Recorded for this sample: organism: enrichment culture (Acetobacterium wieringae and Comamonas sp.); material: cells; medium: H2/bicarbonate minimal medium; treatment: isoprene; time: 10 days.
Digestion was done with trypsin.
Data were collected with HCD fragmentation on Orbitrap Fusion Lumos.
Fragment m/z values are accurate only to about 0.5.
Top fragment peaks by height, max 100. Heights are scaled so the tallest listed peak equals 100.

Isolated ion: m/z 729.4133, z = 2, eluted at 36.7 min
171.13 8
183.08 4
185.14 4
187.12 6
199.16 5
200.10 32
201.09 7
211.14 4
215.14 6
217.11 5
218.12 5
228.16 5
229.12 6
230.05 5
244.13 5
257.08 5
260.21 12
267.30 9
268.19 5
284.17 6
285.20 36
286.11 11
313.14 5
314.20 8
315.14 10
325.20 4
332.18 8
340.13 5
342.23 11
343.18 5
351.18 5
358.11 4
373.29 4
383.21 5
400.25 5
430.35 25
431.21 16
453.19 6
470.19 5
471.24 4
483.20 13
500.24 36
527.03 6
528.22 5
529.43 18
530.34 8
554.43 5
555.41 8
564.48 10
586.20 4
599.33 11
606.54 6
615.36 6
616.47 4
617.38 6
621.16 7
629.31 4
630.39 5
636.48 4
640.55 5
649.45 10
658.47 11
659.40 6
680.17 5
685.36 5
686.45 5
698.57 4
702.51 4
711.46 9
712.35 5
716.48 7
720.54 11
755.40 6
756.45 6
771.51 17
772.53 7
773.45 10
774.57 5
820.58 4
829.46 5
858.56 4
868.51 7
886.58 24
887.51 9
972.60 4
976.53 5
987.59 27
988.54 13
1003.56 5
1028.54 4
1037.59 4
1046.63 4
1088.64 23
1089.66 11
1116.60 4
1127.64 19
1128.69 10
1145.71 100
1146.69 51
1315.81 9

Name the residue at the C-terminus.
The residue is lysine (K).

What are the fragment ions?
y2 260.21 | y3 373.29 | y4 430.35 | y5 529.43 | y6 658.47 | y7 771.51 | y8 886.58 | y9 987.59 | y10 1088.64 | y11 1145.71 | y13 1315.81 | b3 200.10 | b4 313.14 | b11 1028.54 | y8-H2O 868.51 | y11-H2O 1127.64 | y11-H2O++ 564.48 | y13-H2O++ 649.45 | b6-H2O 453.19 | a4 285.20 | a5 342.23 | precursor-H2O++ 720.54 | y5 13C 530.34 | y8 13C 887.51 | y9 13C 988.54 | y10 13C 1089.66 | y11 13C 1146.69

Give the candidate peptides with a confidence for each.
AAGIGTTDLEVGILK
Certainty: high

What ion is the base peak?
That's y11 at m/z 1145.71, in other words the last 11 residues (GTTDLEVGILK), charge 1+.

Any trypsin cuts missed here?
No missed sites.

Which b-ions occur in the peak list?
b3, b4 and b11.

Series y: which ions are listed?
y2, y3, y4, y5, y6, y7, y8, y9, y10, y11 and y13.